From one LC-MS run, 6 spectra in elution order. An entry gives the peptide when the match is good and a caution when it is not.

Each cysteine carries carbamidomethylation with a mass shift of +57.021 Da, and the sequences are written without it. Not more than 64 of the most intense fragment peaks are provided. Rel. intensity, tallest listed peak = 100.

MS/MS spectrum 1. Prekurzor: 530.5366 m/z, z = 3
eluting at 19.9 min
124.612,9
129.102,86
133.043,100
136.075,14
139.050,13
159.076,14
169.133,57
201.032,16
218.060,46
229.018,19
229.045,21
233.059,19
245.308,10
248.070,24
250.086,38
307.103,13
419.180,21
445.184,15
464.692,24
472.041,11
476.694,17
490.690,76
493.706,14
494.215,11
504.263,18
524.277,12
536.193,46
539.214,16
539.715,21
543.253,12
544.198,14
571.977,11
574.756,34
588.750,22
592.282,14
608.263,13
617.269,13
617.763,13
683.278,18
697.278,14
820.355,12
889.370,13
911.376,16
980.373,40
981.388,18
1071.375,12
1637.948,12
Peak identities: 129.102 = b2^2+, 504.263 = b4, 1071.375 = b8, 536.193 = b8^2+, 248.070 = y2-18, 133.043 = immonium C(cam)
Putative IDs:
  KKSCCSCCPVGCS - 90%
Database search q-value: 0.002
Measured neutral mass: 1588.588 Da

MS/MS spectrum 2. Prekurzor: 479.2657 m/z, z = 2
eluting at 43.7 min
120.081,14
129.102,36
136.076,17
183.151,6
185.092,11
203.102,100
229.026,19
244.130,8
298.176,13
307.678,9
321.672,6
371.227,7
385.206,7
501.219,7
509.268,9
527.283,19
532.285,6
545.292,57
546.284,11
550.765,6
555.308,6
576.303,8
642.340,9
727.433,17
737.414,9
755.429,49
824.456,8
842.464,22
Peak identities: 203.102 = y2, 371.227 = b3, 545.292 = b5, 642.340 = b6, 321.672 = b6^2+, 755.429 = b7, 842.464 = b8, 185.092 = y2-18, 298.176 = y3-18, 527.283 = b5-18, 737.414 = b7-18, 824.456 = b8-18, 727.433 = a7, 385.206 = internal-LSSP
Putative IDs:
  KELSSPISP - 99%
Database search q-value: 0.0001
Measured neutral mass: 956.517 Da

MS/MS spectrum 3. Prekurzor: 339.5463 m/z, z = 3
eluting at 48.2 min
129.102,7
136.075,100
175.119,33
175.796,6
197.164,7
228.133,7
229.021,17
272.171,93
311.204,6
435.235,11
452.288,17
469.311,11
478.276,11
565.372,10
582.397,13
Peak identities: 175.119 = y1, 272.171 = y2, 435.235 = y3, 469.311 = b4, 582.397 = b5, 452.288 = b4-17, 565.372 = b5-17, 228.133 = internal-LN, 136.075 = immonium Y
Putative IDs:
  KLLNLYPR - 99%
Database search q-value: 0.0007
Measured neutral mass: 1015.617 Da

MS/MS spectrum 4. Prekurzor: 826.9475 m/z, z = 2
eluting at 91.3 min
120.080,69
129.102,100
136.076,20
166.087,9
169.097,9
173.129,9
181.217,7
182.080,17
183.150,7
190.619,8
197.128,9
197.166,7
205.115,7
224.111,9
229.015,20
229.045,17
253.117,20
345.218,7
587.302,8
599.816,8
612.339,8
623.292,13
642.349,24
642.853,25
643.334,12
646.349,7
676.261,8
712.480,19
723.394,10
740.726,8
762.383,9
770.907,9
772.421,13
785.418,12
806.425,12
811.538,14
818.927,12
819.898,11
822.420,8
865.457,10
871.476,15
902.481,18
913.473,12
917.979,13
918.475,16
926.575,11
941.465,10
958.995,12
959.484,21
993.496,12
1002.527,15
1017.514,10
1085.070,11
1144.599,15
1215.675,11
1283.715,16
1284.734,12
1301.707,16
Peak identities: 182.080 = y1, 253.117 = y2, 712.480 = b6, 811.538 = b7, 926.575 = b8, 1301.707 = b12, 1283.715 = b12-18, 642.349 = b12-18^2+, 642.853 = b12-17^2+, 120.080 = immonium F, 136.076 = immonium Y
Putative IDs:
  KPLFIIVDSSNSVAY - 90%
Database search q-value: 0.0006
Measured neutral mass: 1651.880 Da

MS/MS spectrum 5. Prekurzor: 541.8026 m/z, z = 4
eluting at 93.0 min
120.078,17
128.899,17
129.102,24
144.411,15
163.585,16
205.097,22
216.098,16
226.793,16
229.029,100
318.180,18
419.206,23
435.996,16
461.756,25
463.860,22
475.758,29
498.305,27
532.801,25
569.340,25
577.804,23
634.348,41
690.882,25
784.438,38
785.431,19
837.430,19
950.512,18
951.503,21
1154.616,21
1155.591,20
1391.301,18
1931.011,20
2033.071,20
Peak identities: 205.097 = y1, 318.180 = y2, 1154.616 = y9, 577.804 = y9^2+, 634.348 = y10^2+, 690.882 = y11^2+, 498.305 = b5, 569.340 = b6, 784.438 = b8, 532.801 = b11-17^2+, 216.098 = internal-GAS
Putative IDs:
  KALQGASQIIAEIRETHLW - 90%
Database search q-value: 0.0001
Measured neutral mass: 2163.181 Da

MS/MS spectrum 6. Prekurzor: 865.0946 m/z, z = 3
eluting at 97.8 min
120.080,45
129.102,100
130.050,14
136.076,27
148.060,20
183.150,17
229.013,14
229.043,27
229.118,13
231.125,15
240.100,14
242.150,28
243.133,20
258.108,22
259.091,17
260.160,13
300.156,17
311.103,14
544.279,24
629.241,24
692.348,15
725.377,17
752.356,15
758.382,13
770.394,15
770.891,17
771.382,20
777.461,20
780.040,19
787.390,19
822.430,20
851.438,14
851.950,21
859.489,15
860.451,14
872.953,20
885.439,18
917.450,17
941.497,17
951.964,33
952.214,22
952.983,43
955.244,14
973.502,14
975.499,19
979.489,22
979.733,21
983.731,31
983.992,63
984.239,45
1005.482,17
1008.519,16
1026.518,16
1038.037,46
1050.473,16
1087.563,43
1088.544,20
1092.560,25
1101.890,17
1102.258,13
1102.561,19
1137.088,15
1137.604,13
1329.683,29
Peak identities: 260.160 = y2, 777.461 = b7, 1087.563 = b9, 544.279 = b9^2+, 1329.683 = b11, 242.150 = y2-18, 243.133 = y2-17, 136.076 = immonium Y
Putative IDs:
  KHGLEVIYM[+15.9949]IEPIDEYCVQQL - 60%
Measured neutral mass: 2592.262 Da

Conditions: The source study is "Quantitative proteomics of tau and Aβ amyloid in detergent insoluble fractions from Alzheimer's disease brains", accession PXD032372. The material is from Homo sapiens. Sample details: material: frontal cortex; clinical group: Alzheimer's disease. Proteolysis: Lys-N. Setup: Orbitrap Eclipse, HCD.